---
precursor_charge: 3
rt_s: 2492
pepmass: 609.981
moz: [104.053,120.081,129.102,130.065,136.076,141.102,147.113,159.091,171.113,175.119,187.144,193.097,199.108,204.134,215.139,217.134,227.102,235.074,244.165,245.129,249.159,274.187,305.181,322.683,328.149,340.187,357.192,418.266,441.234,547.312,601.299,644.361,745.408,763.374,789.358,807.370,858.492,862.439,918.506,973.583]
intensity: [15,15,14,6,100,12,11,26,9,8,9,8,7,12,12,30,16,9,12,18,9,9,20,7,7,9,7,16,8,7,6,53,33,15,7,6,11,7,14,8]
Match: VSM[Oxidation]LATMGYITPEITGK [tentative]; or VSM[Oxidation]LATMGYITPELTGK [speculative]; or VSMLATM[Oxidation]GYITPEITGK [speculative]
Annotation (best match): 147.113 is y1, 204.134 is y2, 305.181 is y3, 418.266 is y4, 547.312 is y5, 644.361 is y6, 322.683 is y6++, 745.408 is y7, 858.492 is y8, 807.370 is b8, 129.102 is y1-H2O, 601.299 is b6-H2O, 789.358 is b8-H2O, 171.113 is int. TP-CO, 187.144 is int. IT-CO, 199.108 is int. TP, 215.139 is int. IT, 227.102 is int. PE, 235.074 is int. SM[Oxidation], 328.149 is int. TPE, 340.187 is int. PEI, 441.234 is int. ITPE, 104.053 is imm. M, 136.076 is imm. Y

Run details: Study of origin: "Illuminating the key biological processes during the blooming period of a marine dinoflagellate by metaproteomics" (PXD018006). The origin of the sample is Prorocentrum donghaiense. Trypsin digestion, Strata-X C18 desalting, high-pH reversed-phase fractionation into 10 fractions, each analysed twice by nano-LC-MS/MS on a Q Exactive HF, data-dependent top-30 acquisition, label-free. The sample: material: cells (field phytoplankton); setting: coastal sea, dinoflagellate bloom area; extract: tryptic peptides, high-pH reversed-phase fraction. Peptides were generated by digestion with trypsin. The spectra come from Q Exactive HF, and fragmentation was by HCD.